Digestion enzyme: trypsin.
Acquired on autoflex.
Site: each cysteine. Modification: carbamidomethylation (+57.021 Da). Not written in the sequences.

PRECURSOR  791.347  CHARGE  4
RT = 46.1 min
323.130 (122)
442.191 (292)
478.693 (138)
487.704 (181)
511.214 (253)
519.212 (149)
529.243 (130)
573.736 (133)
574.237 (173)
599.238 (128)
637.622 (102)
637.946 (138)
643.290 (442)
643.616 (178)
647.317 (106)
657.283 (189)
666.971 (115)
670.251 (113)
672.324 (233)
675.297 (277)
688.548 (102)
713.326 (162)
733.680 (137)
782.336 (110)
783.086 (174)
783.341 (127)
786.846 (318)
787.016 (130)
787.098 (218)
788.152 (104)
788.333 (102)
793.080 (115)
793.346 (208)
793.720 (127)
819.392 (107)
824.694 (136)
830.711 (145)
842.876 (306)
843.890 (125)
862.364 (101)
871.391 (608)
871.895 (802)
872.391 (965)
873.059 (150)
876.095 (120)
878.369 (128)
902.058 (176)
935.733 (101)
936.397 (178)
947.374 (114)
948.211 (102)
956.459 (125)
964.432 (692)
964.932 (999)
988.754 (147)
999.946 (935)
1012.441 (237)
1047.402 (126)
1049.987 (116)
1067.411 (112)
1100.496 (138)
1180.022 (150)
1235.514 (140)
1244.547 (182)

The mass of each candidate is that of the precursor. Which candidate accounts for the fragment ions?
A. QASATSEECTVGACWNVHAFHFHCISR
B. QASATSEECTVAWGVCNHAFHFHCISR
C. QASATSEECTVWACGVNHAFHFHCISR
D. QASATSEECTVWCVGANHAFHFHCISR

B
Compare the matched b and y ions: 13 for A, 21 for B, 15 for C and 14 for D.

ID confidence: high
Peak identities:
ion	m/z
b5-NH3	442.191
y12 3+	529.243
y15 3+	643.290
y10-H2O 2+	647.317
b7-H2O	657.283
y16 3+	666.971
y5	672.324
b7	675.297
y11 2+	713.326
y18 3+	733.680
precursor-H2O 4+	786.846
y19 3+	787.016
precursor-NH3 4+	787.098
y12 2+	793.346
y6	819.392
y13 2+	842.876
y14 2+	871.391
y14 2+ 13C	871.895
y14 2+ 13C2	872.391
y21 3+	873.059
y22 3+	902.058
y23 3+	935.733
y7	956.459
y15 2+	964.432
y15 2+ 13C	964.932
y16 2+	999.946
b10-H2O	1047.402
y19 2+	1180.022
b12	1235.514
y20 2+	1244.547